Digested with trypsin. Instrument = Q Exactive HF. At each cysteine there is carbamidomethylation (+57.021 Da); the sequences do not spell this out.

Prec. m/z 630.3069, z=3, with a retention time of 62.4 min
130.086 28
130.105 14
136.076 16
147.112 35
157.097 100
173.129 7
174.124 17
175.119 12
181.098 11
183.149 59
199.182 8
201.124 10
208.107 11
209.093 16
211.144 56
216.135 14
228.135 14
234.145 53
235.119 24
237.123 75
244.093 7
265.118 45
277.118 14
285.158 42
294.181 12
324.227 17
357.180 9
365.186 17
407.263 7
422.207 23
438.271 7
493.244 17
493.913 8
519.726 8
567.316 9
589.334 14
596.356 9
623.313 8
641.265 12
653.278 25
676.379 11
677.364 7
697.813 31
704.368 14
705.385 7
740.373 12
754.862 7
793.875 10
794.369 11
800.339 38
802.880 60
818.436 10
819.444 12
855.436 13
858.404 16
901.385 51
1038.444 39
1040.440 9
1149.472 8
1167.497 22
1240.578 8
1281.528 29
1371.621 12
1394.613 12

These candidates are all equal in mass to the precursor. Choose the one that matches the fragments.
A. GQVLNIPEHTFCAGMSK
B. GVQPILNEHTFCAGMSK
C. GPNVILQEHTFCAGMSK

The answer is B.

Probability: 0.99
Fragment ions: 157.097 is b2, 802.880 is y14(2+), 183.149 is internal PI-CO, 211.144 is internal PI, 234.145 is y2, 901.385 is y8, 285.158 is b3, 1038.444 is y9, 800.339 is y7, 147.112 is y1, 697.813 is y12(2+), 1281.528 is y11, 130.086 is y1-NH3, 653.278 is y6, 422.207 is y4, 1167.497 is y10, 493.244 is y5, 365.186 is y3, 324.227 is internal PIL, 858.404 is y15-NH3(2+), 216.135 is y2-H2O, 228.135 is internal VQ, 704.368 is internal PILNEH, 1394.613 is y12, 641.265 is y11(2+), 794.369 is y14-NH3(2+), 793.875 is y14-H2O(2+), 567.316 is internal PILNE, 1149.472 is y10-H2O, 519.726 is y9(2+), 244.093 is internal NE, 438.271 is internal VQPI, 705.385 is b7-NH3